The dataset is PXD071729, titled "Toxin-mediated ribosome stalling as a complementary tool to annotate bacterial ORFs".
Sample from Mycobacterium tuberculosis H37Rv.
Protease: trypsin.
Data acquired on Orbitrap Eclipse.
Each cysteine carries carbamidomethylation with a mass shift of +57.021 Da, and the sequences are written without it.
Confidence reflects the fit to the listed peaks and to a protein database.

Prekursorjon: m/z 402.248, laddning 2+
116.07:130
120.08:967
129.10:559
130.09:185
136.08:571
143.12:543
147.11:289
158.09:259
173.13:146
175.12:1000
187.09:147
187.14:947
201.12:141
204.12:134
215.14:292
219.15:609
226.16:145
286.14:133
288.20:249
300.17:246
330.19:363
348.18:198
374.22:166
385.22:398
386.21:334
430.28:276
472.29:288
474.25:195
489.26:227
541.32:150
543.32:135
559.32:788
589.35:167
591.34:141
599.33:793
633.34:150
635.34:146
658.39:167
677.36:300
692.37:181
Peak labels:
129.10 → y1-H2O+
130.09 → y1-NH3+
147.11 → y1+
187.14 → a2+
215.14 → b2+
589.35 → y5+
Potential peptides: {"TLELTVK": "more likely than not"}